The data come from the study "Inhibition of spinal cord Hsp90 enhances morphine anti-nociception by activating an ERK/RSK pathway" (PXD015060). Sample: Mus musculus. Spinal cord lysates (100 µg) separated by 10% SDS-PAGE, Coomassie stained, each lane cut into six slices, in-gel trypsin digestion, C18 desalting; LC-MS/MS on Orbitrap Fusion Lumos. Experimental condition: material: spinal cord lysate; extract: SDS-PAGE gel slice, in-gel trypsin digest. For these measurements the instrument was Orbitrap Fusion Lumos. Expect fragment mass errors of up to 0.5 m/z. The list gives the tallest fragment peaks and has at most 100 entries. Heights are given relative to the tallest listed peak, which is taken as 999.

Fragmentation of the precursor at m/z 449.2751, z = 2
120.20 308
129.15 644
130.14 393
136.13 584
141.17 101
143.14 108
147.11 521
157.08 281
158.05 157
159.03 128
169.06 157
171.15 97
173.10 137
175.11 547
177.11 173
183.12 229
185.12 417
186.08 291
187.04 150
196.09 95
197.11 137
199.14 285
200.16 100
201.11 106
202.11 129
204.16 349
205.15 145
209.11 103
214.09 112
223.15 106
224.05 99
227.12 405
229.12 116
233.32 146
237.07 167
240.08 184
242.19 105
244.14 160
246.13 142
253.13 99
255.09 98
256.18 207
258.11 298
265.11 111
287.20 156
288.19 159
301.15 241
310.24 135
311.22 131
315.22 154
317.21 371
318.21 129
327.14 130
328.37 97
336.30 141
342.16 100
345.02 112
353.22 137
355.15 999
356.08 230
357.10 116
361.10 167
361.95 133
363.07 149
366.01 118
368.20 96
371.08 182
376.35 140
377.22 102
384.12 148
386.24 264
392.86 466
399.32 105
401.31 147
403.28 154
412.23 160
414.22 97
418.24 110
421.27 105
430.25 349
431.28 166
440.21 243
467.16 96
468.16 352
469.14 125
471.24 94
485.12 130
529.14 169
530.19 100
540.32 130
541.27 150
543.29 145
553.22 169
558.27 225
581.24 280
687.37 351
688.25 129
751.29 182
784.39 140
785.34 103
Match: EQPLLK(+42.01)K (very weak, 30%); EQPLLKK(+42.01) (very weak, 20%)
The site of the modification is ambiguous.
Peak labels (first sequence): y1 at 147.11 | y2 at 317.21 | y3 at 430.25 | y4 at 543.29 | b2 at 258.11 | b3 at 355.15 | b4 at 468.16 | b5 at 581.24 | y1-H2O at 129.15 | b2-H2O at 240.08 | a3 at 327.14 | b3 iso1 at 356.08 | b4 iso1 at 469.14